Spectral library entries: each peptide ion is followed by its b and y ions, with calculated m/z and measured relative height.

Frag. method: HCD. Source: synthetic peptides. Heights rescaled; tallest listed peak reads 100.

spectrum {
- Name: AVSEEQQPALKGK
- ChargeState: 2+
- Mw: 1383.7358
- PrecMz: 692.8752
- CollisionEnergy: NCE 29
m/z	abundance (%)	Ion
147.113	7.0	y1
171.113	37.0	b2
204.134	43.0	y2
258.145	10.0	b3
332.229	30.0	y3
387.187	4.0	b4
435.264	3.0	y8²⁺
445.313	16.0	y4
499.785	5.0	y9²⁺
516.230	6.0	b5
564.306	6.0	y10²⁺
607.822	100.0	y11²⁺
613.403	93.0	y6
644.289	6.0	b6
657.357	7.0	y12²⁺
741.462	15.0	y7
772.347	16.0	b7
869.520	20.0	y8
940.437	5.0	b9
998.563	24.0	y9
1053.521	6.0	b10
1127.605	5.0	y10
1214.638	42.0	y11
}

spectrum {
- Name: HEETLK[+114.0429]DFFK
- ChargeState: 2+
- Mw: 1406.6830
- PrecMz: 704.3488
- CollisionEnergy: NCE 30
m/z	abundance (%)	Ion
147.113	46.0	y1
267.109	100.0	b2
294.181	33.0	y2
396.151	21.0	b3
441.250	39.0	y3
456.253	62.0	y6²⁺
556.277	25.0	y4
610.283	24.0	b5
798.414	33.0	y5
852.421	25.0	b6
967.448	29.0	b7
1012.546	25.0	y7
1114.516	35.0	b8
1141.589	80.0	y8
1270.631	55.0	y9
}

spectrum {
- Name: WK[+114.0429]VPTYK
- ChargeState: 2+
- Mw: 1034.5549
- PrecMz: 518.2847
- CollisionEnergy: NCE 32
m/z	abundance (%)	Ion
147.113	32.0	y1
310.176	28.0	y2
411.224	10.0	y3
425.245	7.0	y6²⁺
429.224	24.0	b2
508.277	100.0	y4
528.293	34.0	b3
607.345	95.0	y5
726.393	8.0	b5
849.483	31.0	y6
889.457	4.0	b6
}

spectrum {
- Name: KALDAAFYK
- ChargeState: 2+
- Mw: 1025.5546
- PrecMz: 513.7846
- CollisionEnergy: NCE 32
m/z	abundance (%)	Ion
147.113	40.8	y1
200.139	11.3	b2
310.176	46.5	y2
313.223	7.0	b3
428.250	8.4	b4
440.732	14.1	b8²⁺
457.245	28.2	y3
499.287	4.2	b5
528.282	12.7	y4
570.325	21.1	b6
599.319	33.8	y5
714.346	35.2	y6
717.393	31.0	b7
827.430	76.0	y7
880.456	11.3	b8
898.467	100.0	y8
}

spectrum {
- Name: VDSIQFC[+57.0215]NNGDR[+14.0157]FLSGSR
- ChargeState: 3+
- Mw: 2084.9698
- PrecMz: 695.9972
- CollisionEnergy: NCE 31
m/z	abundance (%)	Ion
215.103	15.0	b2
302.135	17.0	b3
415.219	2.0	b4
418.741	6.0	y7²⁺
504.765	4.0	y9²⁺
561.786	3.0	y10²⁺
618.808	10.0	y11²⁺
698.823	34.0	y12²⁺
772.357	95.0	y13²⁺
836.386	100.0	y14²⁺
884.410	4.0	b15²⁺
892.928	14.0	y15²⁺
936.445	34.0	y16²⁺
993.958	27.0	y17²⁺
}

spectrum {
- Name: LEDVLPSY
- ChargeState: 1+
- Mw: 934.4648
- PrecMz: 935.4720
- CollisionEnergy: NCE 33
m/z	abundance (%)	Ion
182.081	10.0	y1
243.134	100.0	b2
269.113	54.0	y2
358.161	15.0	b3
457.229	20.0	b4
570.313	3.0	b5
667.366	100.0	b6
754.398	14.0	b7
}

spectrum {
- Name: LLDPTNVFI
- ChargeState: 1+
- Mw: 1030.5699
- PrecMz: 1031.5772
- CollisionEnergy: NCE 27
m/z	abundance (%)	Ion
227.175	1.0	b2
279.170	6.0	y2
342.202	10.0	b3
439.255	1.0	b4
492.282	1.0	y4
540.303	6.0	b5
654.346	21.0	b6
690.382	37.0	y6
753.414	100.0	b7
805.409	7.0	y7
900.483	25.0	b8
918.493	1.0	y8
}

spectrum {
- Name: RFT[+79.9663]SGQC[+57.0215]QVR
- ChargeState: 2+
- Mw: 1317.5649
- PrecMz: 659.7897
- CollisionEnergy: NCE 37
m/z	abundance (%)	Ion
175.119	94.0	y1
304.177	46.0	b2
402.246	93.0	y3
562.277	18.0	y4
747.357	31.0	y6
834.389	100.0	y7
}

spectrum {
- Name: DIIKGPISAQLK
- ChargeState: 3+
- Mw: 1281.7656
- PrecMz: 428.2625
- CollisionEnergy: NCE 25
m/z	abundance (%)	Ion
147.113	4.1	y1
229.118	25.7	b2
260.197	6.8	y2
273.666	5.4	y5²⁺
312.689	6.8	b6²⁺
342.202	4.1	b3
378.734	1.4	y7²⁺
388.255	6.8	y3
459.293	16.2	y4
471.293	36.5	y9²⁺
527.319	21.6	b5
527.835	100.0	y10²⁺
546.325	82.4	y5
624.372	13.5	b6
659.409	6.8	y6
737.456	1.4	b7
756.461	8.1	y7
813.483	64.8	y8
}

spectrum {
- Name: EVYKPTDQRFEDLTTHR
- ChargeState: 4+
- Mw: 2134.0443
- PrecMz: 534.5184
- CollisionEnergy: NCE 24
m/z	abundance (%)	Ion
156.593	2.0	y2²⁺
175.119	8.0	y1
207.116	10.0	y3²⁺
229.118	9.0	b2
257.640	11.0	y4²⁺
312.178	11.0	y2
314.182	26.0	y5²⁺
413.226	42.0	y3
434.890	100.0	y10³⁺
514.273	39.0	y4
539.266	25.0	y13³⁺
574.949	4.0	b14³⁺
581.964	8.0	y14³⁺
636.318	42.0	y15³⁺
651.831	9.0	y10²⁺
654.318	3.0	b16³⁺
669.341	9.0	y16³⁺
697.341	5.0	b11²⁺
709.345	9.0	y11²⁺
754.854	36.0	b12²⁺
808.395	22.0	y13²⁺
811.396	13.0	b13²⁺
833.404	19.0	b7
861.920	4.0	b14²⁺
}

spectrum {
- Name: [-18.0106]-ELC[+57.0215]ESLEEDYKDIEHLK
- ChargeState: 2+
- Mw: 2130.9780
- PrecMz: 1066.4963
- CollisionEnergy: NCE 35
m/z	abundance (%)	Ion
147.113	16.0	y1
225.123	5.0	b2
260.197	19.0	y2
385.154	100.0	b3
397.256	20.0	y3
514.197	24.0	b4
601.229	17.0	b5
639.382	14.0	y5
754.409	15.0	y6
766.386	6.0	y12²⁺
882.504	15.0	y7
1045.568	22.0	y8
1160.595	15.0	y9
1289.637	15.0	y10
1418.680	18.0	y11
1531.764	10.0	y12
1618.796	5.0	y13
}

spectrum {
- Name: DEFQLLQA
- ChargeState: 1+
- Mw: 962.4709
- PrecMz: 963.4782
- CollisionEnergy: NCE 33
m/z	abundance (%)	Ion
218.114	21.0	y2
245.077	87.0	b2
392.145	66.0	b3
520.204	100.0	b4
633.288	81.0	b5
746.372	8.0	b6
}

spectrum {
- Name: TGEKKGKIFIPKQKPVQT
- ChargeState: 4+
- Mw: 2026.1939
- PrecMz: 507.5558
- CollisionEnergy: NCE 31
m/z	abundance (%)	Ion
120.066	40.4	y1
159.076	11.1	b2
248.124	7.1	y2
288.119	4.0	b3
309.187	1.0	y8³⁺
365.216	16.2	b7²⁺
368.225	4.0	b10³⁺
400.576	3.0	b11³⁺
416.214	2.0	b4
421.758	17.2	b8²⁺
443.275	7.1	b12³⁺
444.245	9.1	y4
463.277	13.1	y8²⁺
485.961	4.0	b13³⁺
495.293	24.2	b9²⁺
528.659	8.1	b14³⁺
544.309	6.1	b5
551.835	100.0	b10²⁺
561.010	5.1	b15³⁺
572.340	8.1	y5
580.701	2.0	y15³⁺
593.353	11.1	y10²⁺
594.033	18.2	b16³⁺
600.361	19.2	b11²⁺
623.716	5.1	y16³⁺
636.719	24.2	b17³⁺
642.723	24.2	y17³⁺
649.895	3.0	y11²⁺
664.408	9.1	b12²⁺
700.399	9.1	y6
713.943	2.0	y12²⁺
728.438	3.0	b13²⁺
729.425	5.1	b7
742.453	2.0	y13²⁺
792.485	3.0	b14²⁺
806.501	18.2	y14²⁺
828.494	3.0	y7
842.509	3.0	b8
925.547	4.0	y8
989.578	3.0	b9
1102.662	6.1	b10
}

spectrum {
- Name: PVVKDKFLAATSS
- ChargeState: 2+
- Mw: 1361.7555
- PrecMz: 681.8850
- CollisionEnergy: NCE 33
m/z	abundance (%)	Ion
106.050	7.0	y1
193.082	41.0	y2
197.128	100.0	b2
294.130	16.0	y3
296.197	22.0	b3
365.167	4.0	y4
407.745	3.0	b7²⁺
424.292	5.0	b4
436.204	2.0	y5
464.287	6.0	b8²⁺
499.805	16.0	b9²⁺
535.324	23.0	b10²⁺
539.319	10.0	b5
583.824	3.0	y11²⁺
585.848	17.0	b11²⁺
629.364	7.0	b12²⁺
667.414	7.0	b6
814.482	10.0	b7
824.451	3.0	y8
927.566	14.0	b8
939.478	7.0	y9
998.603	16.0	b9
1067.573	14.0	y10
1069.641	18.0	b10
1166.642	15.0	y11
1170.688	5.0	b11
1265.710	3.0	y12
}